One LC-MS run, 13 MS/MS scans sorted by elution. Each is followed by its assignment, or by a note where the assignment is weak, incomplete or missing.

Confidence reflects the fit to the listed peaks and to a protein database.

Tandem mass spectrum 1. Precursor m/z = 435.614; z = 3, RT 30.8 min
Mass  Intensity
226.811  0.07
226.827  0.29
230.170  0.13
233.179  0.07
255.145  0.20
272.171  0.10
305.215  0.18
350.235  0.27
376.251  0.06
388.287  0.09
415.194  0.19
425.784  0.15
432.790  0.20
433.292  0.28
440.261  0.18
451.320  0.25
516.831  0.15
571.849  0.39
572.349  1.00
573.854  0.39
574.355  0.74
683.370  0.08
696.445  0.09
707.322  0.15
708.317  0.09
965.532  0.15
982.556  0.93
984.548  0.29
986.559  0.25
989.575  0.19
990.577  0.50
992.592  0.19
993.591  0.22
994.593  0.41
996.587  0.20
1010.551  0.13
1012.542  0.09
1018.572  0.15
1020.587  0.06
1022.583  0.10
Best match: (tmtpro)-AGK(tmtpro)PAPR (80%)
Fragment matches:
y2	272.171
y4	440.261
b1	376.251
b3++	433.292
y2-NH3	255.145
intact tag	305.215

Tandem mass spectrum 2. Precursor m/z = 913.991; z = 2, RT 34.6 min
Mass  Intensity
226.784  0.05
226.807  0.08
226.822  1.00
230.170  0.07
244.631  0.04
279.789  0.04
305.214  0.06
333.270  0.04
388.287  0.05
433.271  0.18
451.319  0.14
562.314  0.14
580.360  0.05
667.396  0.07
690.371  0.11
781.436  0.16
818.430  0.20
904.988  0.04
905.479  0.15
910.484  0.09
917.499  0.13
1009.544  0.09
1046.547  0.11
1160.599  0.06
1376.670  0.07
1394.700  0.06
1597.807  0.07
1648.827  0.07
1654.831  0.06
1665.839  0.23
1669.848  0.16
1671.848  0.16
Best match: (tmtpro)-QEQQVENSEK(tmtpro) (99%)
Backbone bonds with an ion: 9 of 9
Fragment matches:
y1	451.319
y2	580.360
y3	667.396
y4	781.436
y5	910.484
y6	1009.544
y9	1394.700
b1	433.271
b2	562.314
b3	690.371
b4	818.430
b5	917.499
b6	1046.547
b7	1160.599
b9	1376.670
precursor-H2O++	904.988
precursor-NH3++	905.479
intact tag	305.214

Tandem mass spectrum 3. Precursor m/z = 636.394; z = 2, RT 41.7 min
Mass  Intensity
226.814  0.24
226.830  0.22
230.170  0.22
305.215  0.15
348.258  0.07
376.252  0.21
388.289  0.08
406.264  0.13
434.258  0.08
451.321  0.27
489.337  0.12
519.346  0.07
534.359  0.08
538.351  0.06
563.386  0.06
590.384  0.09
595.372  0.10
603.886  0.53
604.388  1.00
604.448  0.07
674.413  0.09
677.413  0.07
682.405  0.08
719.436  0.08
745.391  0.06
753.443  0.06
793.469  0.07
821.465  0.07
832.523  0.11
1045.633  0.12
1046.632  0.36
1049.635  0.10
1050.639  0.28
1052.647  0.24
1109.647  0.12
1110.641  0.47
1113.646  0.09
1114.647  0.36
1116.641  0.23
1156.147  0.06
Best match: (tmtpro)-TLASSGK(tmtpro) (90%)
Backbone bonds with an ion: 5 of 6
Fragment matches:
y1	451.321
y3	595.372
y4	682.405
y5	753.443
b1	406.264
b2	519.346
b3	590.384
b4	677.413
b6	821.465
a6	793.469
intact tag	305.215

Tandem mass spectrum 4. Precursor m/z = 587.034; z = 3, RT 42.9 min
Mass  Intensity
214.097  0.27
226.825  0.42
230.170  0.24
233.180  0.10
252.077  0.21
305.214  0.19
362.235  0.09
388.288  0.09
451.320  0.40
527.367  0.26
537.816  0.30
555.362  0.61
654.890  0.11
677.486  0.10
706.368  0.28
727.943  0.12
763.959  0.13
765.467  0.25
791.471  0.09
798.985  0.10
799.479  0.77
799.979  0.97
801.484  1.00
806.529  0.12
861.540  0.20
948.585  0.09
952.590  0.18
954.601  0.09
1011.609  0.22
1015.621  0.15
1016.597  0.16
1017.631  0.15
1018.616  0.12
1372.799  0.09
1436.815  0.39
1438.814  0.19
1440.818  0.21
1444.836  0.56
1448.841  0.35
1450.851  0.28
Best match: (tmtpro)-GQTDLGK(tmtpro)K(tmtpro) (90%)
Backbone bonds with an ion: 3 of 7
Fragment matches:
y1	451.320
y4++	527.367
b1	362.235
b4	706.368
b7++	654.890
intact tag	305.214

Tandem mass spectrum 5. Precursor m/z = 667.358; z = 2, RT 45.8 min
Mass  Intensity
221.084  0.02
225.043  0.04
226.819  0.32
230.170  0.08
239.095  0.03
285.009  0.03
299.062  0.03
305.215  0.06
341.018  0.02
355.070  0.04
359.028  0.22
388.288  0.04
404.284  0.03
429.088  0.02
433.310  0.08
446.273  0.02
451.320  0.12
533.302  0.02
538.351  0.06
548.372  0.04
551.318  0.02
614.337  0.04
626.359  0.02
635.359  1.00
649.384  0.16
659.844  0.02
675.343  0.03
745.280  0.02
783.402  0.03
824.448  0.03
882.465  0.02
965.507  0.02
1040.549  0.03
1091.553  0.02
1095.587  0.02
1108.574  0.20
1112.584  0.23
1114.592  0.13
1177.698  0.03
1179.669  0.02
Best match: (tmtpro)-M(ox)VYSSLGTR (90%)
Backbone bonds with an ion: 4 of 8
Fragment matches:
y4	446.273
y5	533.302
y7	783.402
y8	882.465
b2	551.318
b5-CH4SO	824.448
b7-H2O	1040.549
precursor-CH4SO++	635.359
intact tag	305.215

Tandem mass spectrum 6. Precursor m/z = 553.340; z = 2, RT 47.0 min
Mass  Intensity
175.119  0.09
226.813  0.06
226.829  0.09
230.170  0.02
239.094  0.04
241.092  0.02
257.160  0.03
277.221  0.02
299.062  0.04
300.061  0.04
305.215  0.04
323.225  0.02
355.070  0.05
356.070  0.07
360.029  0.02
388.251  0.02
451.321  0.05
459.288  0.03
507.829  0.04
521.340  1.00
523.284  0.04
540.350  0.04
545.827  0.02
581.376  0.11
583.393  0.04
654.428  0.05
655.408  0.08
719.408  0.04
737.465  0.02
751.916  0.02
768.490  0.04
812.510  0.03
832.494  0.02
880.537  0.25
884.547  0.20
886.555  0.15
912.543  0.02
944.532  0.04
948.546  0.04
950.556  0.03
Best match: (tmtpro)-M(ox)APVIVR (90%)
Backbone bonds with an ion: 5 of 6
Fragment matches:
y1	175.119
y5	583.393
y6	654.428
b2	523.284
b4	719.408
b5	832.494
y2-NH3	257.160
b2-CH4SO	459.288
b4-CH4SO	655.408
b5-CH4SO	768.490
precursor-CH4SO++	521.340
intact tag	305.215

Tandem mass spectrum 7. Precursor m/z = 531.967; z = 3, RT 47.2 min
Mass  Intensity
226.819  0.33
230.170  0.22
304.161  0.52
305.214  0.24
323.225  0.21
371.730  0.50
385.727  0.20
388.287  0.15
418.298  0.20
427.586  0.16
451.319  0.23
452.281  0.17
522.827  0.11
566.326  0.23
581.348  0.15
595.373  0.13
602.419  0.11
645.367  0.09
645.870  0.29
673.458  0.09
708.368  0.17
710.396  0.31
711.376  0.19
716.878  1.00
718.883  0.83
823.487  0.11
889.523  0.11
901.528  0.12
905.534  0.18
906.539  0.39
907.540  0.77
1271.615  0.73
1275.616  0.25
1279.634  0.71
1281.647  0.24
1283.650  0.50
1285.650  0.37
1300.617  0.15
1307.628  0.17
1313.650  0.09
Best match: (tmtpro)-FNYK(tmtpro)EER (98%)
Backbone bonds with an ion: 5 of 6
Fragment matches:
y2	304.161
b1	452.281
b2	566.326
b4++	581.348
b5++	645.870
b6++	710.396
b3-H2O	711.376
intact tag	305.214

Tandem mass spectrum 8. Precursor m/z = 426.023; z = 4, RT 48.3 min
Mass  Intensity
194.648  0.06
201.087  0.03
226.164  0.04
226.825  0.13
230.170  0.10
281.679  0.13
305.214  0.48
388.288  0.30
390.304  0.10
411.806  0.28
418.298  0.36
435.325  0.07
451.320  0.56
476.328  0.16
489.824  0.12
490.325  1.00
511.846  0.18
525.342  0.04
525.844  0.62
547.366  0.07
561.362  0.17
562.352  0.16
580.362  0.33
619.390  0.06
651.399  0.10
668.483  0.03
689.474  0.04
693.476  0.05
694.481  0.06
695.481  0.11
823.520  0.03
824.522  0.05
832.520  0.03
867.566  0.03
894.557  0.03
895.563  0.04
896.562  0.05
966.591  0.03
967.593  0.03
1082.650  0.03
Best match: (tmtpro)-LK(tmtpro)EAAEK(tmtpro) (98%)
Backbone bonds with an ion: 5 of 6
Fragment matches:
y1	451.320
y1++	226.164
y2	580.362
y3	651.399
b1	418.298
b3++	490.325
b4++	525.844
b5++	561.362
y2-H2O	562.352
y2-H2O++	281.679
a1	390.304
int. EA	201.087
intact tag	305.214

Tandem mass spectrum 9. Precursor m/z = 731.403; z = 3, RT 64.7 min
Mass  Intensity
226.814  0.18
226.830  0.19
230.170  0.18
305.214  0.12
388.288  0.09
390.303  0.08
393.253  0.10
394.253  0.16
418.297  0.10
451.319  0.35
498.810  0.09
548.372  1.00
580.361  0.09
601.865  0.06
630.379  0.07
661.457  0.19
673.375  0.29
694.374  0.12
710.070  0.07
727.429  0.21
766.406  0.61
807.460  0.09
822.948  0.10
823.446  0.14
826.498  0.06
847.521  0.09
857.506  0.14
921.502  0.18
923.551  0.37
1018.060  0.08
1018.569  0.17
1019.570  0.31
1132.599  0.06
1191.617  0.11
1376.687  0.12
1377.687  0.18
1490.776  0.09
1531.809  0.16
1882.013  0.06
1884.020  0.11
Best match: (tmtpro)-IM(ox)EINPNHPVFEK(tmtpro) (99%)
Backbone bonds with an ion: 10 of 12
Fragment matches:
y1	451.319
y2	580.361
y3	727.429
y4	826.498
y5	923.551
b1	418.297
b3	694.374
b4	807.460
b5	921.502
b7	1132.599
b3-CH4SO	630.379
b5-CH4SO	857.506
a1	390.303
precursor-CH4SO+++	710.070
intact tag	305.214

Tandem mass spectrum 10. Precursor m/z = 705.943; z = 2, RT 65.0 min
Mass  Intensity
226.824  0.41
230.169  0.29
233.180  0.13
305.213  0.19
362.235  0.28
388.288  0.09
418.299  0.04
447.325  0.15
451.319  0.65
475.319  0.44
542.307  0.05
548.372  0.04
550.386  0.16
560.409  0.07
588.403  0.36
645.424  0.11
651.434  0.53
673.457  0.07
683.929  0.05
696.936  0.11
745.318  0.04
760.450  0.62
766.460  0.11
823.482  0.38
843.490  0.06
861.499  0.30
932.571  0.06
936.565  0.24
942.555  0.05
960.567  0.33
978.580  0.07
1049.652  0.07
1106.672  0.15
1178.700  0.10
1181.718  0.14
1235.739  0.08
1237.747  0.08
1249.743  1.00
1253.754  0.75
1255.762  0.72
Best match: (tmtpro)-GLLGDTVK(tmtpro) (99%)
Backbone bonds with an ion: 7 of 7
Fragment matches:
y1	451.319
y2	550.386
y3	651.434
y4	766.460
y5	823.482
y6	936.565
y7	1049.652
b1	362.235
b2	475.319
b3	588.403
b4	645.424
b5	760.450
b6	861.499
b7	960.567
b6-H2O	843.490
b7-H2O	942.555
a2	447.325
a3	560.409
a7	932.571
precursor-H2O++	696.936
intact tag	305.213

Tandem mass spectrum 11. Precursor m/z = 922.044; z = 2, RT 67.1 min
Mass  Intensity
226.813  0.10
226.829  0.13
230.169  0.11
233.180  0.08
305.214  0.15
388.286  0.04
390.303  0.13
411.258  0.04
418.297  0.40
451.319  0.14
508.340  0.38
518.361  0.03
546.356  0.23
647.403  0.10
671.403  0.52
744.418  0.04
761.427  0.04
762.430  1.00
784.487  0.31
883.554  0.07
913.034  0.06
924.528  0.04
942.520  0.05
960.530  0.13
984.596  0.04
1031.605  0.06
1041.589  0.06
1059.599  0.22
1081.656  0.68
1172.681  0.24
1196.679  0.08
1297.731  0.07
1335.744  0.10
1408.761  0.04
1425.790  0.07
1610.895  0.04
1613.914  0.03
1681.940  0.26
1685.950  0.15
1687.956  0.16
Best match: (tmtpro)-LQTDPTVIYGK(tmtpro) (99%)
Backbone bonds with an ion: 10 of 10
Fragment matches:
y1	451.319
y2	508.340
y3	671.403
y4	784.487
y5	883.554
y6	984.596
y7	1081.656
y8	1196.679
y9	1297.731
y10	1425.790
b1	418.297
b2	546.356
b3	647.403
b4	762.430
b6	960.530
b7	1059.599
b8	1172.681
b9	1335.744
y10-NH3	1408.761
b4-H2O	744.418
b6-H2O	942.520
b7-H2O	1041.589
a1	390.303
a2	518.361
a7	1031.605
precursor-H2O++	913.034
int. PTVI	411.258
intact tag	305.214

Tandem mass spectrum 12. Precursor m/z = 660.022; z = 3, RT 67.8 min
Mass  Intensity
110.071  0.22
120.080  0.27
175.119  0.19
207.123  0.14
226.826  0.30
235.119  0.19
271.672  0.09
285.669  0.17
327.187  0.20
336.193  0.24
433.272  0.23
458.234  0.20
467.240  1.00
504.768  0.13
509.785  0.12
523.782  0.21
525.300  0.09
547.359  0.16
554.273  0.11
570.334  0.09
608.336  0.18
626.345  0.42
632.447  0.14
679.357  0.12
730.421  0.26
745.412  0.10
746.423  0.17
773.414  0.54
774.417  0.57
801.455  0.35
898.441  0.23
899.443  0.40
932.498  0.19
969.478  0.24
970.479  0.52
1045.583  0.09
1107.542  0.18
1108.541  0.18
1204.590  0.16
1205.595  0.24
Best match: (tmtpro)-QHTFDLMAAGVTQVR (99%)
Backbone bonds with an ion: 8 of 14
Fragment matches:
y1	175.119
y7	730.421
y8	801.455
y9	932.498
y10	1045.583
b1	433.272
b2	570.334
b2++	285.669
b3++	336.193
b5++	467.240
b6++	523.782
b3-H2O++	327.187
b5-H2O++	458.234
imm(H)	110.071
imm(F)	120.080
Likely co-fragmented peptide: (tmtpro)-YGTFPHAGYGLGFER, charge 3, m/z 659.34; its peaks: b2 525.300, b3 626.345, b4 773.414, y8 898.441, y9 969.478

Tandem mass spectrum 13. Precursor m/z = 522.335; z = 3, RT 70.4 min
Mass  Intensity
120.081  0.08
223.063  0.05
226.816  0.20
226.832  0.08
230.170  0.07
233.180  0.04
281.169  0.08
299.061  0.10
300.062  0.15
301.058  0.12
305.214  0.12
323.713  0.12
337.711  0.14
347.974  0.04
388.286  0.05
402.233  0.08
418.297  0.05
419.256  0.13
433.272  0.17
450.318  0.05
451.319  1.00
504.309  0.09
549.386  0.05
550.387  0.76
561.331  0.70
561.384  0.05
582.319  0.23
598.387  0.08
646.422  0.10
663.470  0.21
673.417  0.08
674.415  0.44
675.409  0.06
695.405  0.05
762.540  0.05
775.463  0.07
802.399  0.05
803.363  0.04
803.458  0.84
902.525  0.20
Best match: (tmtpro)-QAGIEVLVK(tmtpro) (99%)
Backbone bonds with an ion: 8 of 8
Fragment matches:
y1	451.319
y2	550.387
y3	663.470
y4	762.540
b1	433.272
b2	504.309
b3	561.331
b4	674.415
b5	803.458
b6	902.525
a4	646.422
a5	775.463
intact tag	305.214

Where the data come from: This one is from Bdellovibrio bacteriovorus HD100. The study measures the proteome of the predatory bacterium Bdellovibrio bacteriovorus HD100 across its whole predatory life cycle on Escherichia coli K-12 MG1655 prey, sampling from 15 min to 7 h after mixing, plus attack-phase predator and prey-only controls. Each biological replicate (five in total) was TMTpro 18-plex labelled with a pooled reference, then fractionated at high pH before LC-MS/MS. Sample details: strain: HD100 and K-12 MG1655; material: cell pellet; genotype: wild type; medium: Ca/HEPES buffer. The digestion used trypsin. The data come from Orbitrap Fusion Lumos.